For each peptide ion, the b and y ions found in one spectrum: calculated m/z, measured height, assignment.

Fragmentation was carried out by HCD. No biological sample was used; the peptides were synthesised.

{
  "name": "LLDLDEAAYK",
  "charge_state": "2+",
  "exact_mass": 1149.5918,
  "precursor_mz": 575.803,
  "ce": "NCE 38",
  "data": {"147.113": [35, "y1"],"227.175": [54, "b2"],"310.176": [86, "y2"],"342.202": [39, "b3"],"381.213": [65, "y3"],"452.250": [53, "y4"],"581.293": [39, "y5"],"696.320": [42, "y6"],"809.404": [37, "y7"],"924.431": [100, "y8"],"1037.515": [22, "y9"]}
}

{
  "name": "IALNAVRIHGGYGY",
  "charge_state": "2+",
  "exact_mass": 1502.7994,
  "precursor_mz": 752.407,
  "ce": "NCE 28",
  "data": {"182.081": [7, "y1"],"185.128": [63, "b2"],"239.103": [22, "y2"],"298.213": [15, "b3"],"369.735": [1, "b7^2"],"402.166": [18, "y3"],"412.255": [9, "b4"],"459.187": [5, "y4"],"483.293": [13, "b5"],"494.806": [19, "b9^2"],"516.209": [31, "y5"],"523.317": [23, "b10^2"],"546.783": [4, "y10^2"],"551.828": [62, "b11^2"],"582.361": [4, "b6"],"603.804": [30, "y11^2"],"633.359": [90, "b12^2"],"653.268": [52, "y6"],"660.346": [100, "y12^2"],"661.870": [82, "b13^2"],"695.865": [67, "y13^2"],"738.462": [30, "b7"],"766.352": [14, "y7"],"851.546": [39, "b8"],"922.453": [34, "y8"],"988.605": [80, "b9"],"1021.521": [32, "y9"],"1045.626": [12, "b10"],"1092.558": [27, "y10"],"1102.648": [9, "b11"],"1206.601": [46, "y11"],"1265.711": [2, "b12"],"1319.686": [20, "y12"],"1390.723": [7, "y13"]}
}

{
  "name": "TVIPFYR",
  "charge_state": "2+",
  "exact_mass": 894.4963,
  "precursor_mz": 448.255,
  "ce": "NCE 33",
  "data": {"175.119": [18, "y1"],"201.123": [51, "b2"],"291.655": [18, "y4^2"],"314.207": [2, "b3"],"338.182": [4, "y2"],"485.251": [9, "y3"],"582.303": [100, "y4"],"695.388": [39, "y5"],"794.456": [2, "y6"]}
}